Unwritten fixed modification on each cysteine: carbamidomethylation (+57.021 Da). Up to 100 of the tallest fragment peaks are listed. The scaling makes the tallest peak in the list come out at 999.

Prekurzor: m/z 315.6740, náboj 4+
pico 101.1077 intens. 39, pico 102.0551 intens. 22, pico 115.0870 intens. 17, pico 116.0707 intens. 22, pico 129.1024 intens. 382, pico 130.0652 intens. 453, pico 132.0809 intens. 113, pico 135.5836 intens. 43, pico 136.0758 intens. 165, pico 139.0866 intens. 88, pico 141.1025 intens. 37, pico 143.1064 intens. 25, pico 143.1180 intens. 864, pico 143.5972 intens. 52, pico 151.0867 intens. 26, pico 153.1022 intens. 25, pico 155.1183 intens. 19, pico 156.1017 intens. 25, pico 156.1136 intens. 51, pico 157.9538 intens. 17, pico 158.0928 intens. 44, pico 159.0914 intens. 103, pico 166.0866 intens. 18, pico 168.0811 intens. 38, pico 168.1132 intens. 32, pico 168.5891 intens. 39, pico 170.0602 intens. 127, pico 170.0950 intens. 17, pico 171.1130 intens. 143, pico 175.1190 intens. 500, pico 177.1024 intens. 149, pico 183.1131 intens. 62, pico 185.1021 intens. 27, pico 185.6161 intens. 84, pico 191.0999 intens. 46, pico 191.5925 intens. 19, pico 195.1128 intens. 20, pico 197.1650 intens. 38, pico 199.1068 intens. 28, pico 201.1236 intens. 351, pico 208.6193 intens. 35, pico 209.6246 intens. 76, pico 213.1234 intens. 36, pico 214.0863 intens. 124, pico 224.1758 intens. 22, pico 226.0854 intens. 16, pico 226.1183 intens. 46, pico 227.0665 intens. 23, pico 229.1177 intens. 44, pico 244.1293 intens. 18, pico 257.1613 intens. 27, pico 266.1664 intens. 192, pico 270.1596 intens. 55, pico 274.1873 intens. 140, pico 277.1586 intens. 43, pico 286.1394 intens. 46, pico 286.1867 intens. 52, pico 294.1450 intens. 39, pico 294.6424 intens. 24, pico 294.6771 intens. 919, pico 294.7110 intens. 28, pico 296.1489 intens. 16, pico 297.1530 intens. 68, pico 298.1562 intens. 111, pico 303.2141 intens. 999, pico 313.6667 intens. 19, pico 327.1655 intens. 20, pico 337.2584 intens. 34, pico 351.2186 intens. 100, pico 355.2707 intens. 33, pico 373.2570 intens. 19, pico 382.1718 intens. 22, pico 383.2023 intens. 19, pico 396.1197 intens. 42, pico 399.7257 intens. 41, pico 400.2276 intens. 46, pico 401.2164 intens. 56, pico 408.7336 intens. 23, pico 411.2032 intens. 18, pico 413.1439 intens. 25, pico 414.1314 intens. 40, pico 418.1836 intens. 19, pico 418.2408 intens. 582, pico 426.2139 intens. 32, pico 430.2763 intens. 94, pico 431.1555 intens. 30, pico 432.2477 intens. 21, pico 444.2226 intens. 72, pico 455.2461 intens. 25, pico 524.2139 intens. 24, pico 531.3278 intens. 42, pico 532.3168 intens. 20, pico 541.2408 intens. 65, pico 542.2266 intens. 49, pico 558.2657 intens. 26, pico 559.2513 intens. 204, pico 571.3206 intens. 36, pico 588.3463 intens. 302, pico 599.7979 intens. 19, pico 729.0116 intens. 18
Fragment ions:
175.12  y1
303.21  y2
418.24  y3
209.62  y3++
531.33  y4
266.17  y4++
588.35  y5
294.68  y5++
351.22  y6++
408.73  y7++
158.09  b2++
444.22  b3
559.25  b4
286.19  y2-NH3
143.60  y2-NH3++
400.23  y3-H2O
401.22  y3-NH3
257.16  y4-H2O++
571.32  y5-NH3
399.73  y7-H2O++
298.16  b2-NH3
426.21  b3-H2O
541.24  b4-H2O
542.23  b4-NH3
101.11  a1
143.12  internal IG-CO
171.11  internal IG
201.12  internal DI-CO
229.12  internal DI
244.13  internal DK
286.14  internal DIG
413.14  internal WED-H2O
431.16  internal WED
102.06  imm(E)
159.09  imm(W)
Interpretation: KWEDIGLDKR
Est. probability: 99%
PTMs: none
Chemical formula: C56H90N16O17
Precursor mass error: -0.1 ppm
Share of listed intensity explained: 64%
Neutral mass: 1258.667 Da
Stretches of unproven order: K1-W2

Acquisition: In terms of species, the sample is from Salmo salar. Peptides were generated by digestion with trypsin. For these measurements the instrument was Q Exactive and fragmentation was done by HCD.